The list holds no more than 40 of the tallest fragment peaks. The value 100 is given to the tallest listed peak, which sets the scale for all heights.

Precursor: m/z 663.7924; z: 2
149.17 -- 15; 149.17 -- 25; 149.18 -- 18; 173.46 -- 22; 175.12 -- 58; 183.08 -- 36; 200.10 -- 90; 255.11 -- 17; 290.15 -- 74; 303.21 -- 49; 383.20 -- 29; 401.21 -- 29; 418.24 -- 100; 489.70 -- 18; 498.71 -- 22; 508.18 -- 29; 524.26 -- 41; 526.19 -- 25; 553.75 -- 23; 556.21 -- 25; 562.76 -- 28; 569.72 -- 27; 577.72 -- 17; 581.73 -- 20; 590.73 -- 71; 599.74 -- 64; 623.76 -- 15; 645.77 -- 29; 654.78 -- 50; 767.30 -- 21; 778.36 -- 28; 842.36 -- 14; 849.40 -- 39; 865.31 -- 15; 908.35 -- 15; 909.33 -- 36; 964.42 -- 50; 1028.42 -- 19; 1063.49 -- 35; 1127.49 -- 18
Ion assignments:
- y1, 175.12
- b2-17, 183.08
- b2, 200.10
- y2, 290.15
- y4, 524.26
- y7-64, 778.36
- y7, 842.36
- y8-64, 849.40
- y9-64, 964.42
- y9, 1028.42
- y10-64, 1063.49
- y10, 1127.49
Interpretation: AQVDAGNM(ox)PHDR
Est. probability: 0.90
Share of listed intensity explained: 37%; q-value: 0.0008; Protein match: Electron transfer flavoprotein FAD-binding domain protein (etfA, D5RDU7)

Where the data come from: This sample is of Fusobacterium nucleatum subsp. nucleatum ATCC 23726 origin. Conditions of this sample: strain: ATCC 23726; material: cells; genome: NZ_CP028109.1. Proteolytic enzyme: trypsin. MS2 spectra: HCD, acquired on Orbitrap Fusion.